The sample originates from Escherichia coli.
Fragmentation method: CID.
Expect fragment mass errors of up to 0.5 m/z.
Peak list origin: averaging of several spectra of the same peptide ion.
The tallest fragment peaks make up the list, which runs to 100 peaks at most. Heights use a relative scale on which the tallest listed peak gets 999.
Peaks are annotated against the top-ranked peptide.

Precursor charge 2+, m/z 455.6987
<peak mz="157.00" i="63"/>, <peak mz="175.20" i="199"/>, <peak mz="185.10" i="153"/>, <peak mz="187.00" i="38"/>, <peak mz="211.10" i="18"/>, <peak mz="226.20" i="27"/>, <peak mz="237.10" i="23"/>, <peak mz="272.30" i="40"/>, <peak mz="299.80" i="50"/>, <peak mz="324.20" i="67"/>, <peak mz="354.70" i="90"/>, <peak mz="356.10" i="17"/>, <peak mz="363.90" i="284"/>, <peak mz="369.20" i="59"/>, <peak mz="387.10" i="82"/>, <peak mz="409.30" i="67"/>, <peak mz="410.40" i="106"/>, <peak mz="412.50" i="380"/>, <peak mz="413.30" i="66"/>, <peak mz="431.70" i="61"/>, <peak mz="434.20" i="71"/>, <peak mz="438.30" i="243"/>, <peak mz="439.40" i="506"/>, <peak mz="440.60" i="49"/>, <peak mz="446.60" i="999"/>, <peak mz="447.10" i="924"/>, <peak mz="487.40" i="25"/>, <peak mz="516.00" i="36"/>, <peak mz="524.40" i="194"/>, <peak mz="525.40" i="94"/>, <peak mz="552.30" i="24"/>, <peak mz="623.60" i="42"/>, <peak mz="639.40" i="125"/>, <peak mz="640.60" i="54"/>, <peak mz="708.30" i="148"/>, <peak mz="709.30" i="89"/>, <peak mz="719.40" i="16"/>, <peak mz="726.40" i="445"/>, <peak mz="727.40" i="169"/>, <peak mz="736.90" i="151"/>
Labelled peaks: [(175.20, "y1 +R"), (409.30, "y3 +SF"), (524.40, "y4 +D"), (639.40, "y5 +D"), (726.40, "y6 +S"), (363.90, "y6++"), (412.50, "y7++ +P"), (185.10, "b2 +SP"), (272.30, "b3 +S"), (387.10, "b4 +D"), (354.70, "y6-H2O++"), (369.20, "b4-H2O"), (708.30, "y6-H2O or a7"), (446.60, "precursor-H2O++"), (640.60, "y5 iso1"), (727.40, "y6 iso1")]
Assignment: SPSDDSFR [0.99]
Elemental formula: C37H55N11O16 | Order not fixed by the main ion series: S6-F7